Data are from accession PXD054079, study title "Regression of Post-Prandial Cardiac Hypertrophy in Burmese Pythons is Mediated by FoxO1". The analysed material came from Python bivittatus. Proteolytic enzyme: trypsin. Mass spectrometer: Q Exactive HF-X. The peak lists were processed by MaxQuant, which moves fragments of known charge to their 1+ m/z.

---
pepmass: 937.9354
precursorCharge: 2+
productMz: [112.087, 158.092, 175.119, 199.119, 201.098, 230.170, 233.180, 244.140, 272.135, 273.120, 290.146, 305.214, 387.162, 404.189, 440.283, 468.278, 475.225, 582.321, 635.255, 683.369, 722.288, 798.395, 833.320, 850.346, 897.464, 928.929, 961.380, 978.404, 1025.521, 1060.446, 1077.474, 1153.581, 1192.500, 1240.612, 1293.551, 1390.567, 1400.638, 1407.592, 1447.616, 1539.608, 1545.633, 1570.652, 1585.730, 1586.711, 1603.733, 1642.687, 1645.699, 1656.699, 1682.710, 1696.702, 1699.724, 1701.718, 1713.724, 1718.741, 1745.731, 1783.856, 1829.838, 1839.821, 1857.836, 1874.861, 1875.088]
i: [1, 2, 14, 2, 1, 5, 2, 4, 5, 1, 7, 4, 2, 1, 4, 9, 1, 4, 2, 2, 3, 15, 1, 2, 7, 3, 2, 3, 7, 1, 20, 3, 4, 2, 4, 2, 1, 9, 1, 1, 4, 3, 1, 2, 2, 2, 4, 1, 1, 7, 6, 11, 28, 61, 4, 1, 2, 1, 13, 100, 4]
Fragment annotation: 1874.861 = parent; 1077.474 = y9; 798.395 = b4; 175.119 = y1; 1407.592 = y12; 468.278 = b1; 1025.521 = b6; 897.464 = b5; 290.146 = y2; 272.135 = y2-H2O; 440.283 = a1; 582.321 = b2; 1293.551 = y11; 1192.500 = y10; 305.214 = intact tag; 978.404 = y8; 722.288 = y6; 1153.581 = b7; 928.929 = parent-H2O(2+); 1390.567 = y12-NH3; 850.346 = y7; 683.369 = b3; 1240.612 = b8; 961.380 = y8-NH3; 387.162 = y3-NH3; 635.255 = y5; 158.092 = y1-NH3; 273.120 = y2-NH3; 475.225 = y4; 1060.446 = y9-NH3; 112.087 = Imm-R-NH3; 833.320 = y7-NH3; 1400.638 = b9; 404.189 = y3; 1585.730 = b11
Peptide: [+304.2071]-YNTDVQQSC[+57.0215]ANN[+0.9840]R
Conf.: high
Alternative assignments: none close
Mass error: +0.7 ppm; Matched intensity: 59%; Protein: Nidogen-1 (NID1, A0A9F2R418); Residues: 388-400; Organism: Python bivittatus